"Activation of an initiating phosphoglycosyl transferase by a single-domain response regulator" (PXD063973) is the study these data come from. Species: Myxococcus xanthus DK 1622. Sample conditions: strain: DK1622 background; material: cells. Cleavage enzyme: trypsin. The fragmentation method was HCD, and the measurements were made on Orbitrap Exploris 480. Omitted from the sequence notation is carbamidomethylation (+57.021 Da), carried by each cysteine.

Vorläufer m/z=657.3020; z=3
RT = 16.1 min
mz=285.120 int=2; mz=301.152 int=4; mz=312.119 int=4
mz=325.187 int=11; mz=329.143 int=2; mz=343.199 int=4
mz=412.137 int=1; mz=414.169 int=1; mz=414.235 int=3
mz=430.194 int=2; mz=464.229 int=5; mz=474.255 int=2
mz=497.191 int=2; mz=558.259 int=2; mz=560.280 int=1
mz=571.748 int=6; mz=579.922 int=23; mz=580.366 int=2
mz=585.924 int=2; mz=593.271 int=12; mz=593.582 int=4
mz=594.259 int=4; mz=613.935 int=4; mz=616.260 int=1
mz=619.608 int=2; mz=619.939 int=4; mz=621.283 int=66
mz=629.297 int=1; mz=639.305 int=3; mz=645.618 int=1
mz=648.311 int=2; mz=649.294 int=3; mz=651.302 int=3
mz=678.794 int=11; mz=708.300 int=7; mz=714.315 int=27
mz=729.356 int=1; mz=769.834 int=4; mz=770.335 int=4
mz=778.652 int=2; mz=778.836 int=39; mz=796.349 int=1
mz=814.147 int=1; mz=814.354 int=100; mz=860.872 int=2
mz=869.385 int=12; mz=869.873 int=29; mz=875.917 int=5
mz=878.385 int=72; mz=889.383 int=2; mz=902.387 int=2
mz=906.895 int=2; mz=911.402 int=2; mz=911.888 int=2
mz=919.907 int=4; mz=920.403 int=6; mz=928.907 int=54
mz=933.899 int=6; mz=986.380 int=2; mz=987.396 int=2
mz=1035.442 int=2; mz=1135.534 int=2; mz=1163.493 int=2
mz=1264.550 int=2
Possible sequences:
1) ITQAEADVRYDDESMAR | very high
Error: -0.3 ppm; Intensity explained: 84%; Bonds covered: 12 of 16; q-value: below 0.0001; Species: Myxococcus xanthus; Precursor neutral mass: 1968.884 Da; Order not shown by the fragments: Y10-D11, S14-R17
Fragment assignments:
| m/z | ion |
|---|---|
| 814.354 | y14++ |
| 878.385 | y15++ |
| 621.283 | y10++ |
| 928.907 | y16++ |
| 778.836 | y13++ |
| 869.873 | y15-NH3++ |
| 714.315 | y12++ |
| 869.385 | y15-H2O++ |
| 593.271 | y5+ |
| 678.794 | y11++ |
| 325.187 | b3-H2O+ |
| 708.300 | y6+ |
| 920.403 | y16-NH3++ |
| 571.748 | y9++ |
| 464.229 | y4+ |
| 619.939 | y16+++ iso1 |
| 770.335 | y13-H2O++ iso1 |
| 301.152 | int TQA |
| 343.199 | b3+ |
| 769.834 | y13-H2O++ |
| 919.907 | y16-H2O++ |
| 414.235 | b4+ |
| 651.302 | parent-H2O+++ |
| 619.608 | y16+++ |
| 585.924 | y15+++ |
| 430.194 | int TQAE |
| 329.143 | int QAE |
| 986.380 | y8+ |
| 889.383 | b16-H2O++ |